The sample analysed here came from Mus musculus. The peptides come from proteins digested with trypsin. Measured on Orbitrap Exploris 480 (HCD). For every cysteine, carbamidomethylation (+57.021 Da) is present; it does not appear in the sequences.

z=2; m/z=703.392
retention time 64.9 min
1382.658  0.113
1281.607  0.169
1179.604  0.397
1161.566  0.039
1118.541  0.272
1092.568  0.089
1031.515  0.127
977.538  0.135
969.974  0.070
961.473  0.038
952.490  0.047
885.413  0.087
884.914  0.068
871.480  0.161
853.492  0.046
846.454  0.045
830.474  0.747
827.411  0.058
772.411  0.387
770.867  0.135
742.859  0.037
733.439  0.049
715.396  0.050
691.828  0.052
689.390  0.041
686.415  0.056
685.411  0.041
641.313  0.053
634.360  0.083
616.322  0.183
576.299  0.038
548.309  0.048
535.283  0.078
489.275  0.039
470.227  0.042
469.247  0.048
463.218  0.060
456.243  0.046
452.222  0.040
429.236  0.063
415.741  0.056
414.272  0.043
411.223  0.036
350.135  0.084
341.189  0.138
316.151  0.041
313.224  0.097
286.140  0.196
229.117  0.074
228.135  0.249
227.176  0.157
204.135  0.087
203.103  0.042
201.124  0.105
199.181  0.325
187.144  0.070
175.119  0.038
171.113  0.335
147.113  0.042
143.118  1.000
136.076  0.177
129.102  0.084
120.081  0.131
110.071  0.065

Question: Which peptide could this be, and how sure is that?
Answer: LLSDFPVVSTATR (confidence 0.99)

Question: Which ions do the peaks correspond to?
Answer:
* 120.081 = imm F
* 175.119 = y(1)
* 199.181 = a(2)
* 227.176 = b(2)
* 316.151 = internal LSD
* 350.135 = internal SDF
* 411.223 = b(4)-18
* 415.741 = y(8)^2
* 429.236 = b(4)
* 463.218 = internal LSDF
* 489.275 = y(9)^2
* 535.283 = y(5)
* 548.309 = a(5)
* 576.299 = b(5)
* 634.360 = y(6)
* 830.474 = y(8)
* 853.492 = b(8)-18
* 977.538 = y(9)
* 1092.568 = y(10)
* 1179.604 = y(11)

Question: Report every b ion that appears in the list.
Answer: b2, b4 and b5.

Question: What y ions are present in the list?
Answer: y1, y5, y6, y8, y9, y10 and y11.

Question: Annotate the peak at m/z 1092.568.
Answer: Peak m/z 1092.568 -> y(10): the last 10 residues (DFPVVSTATR), charge 1+.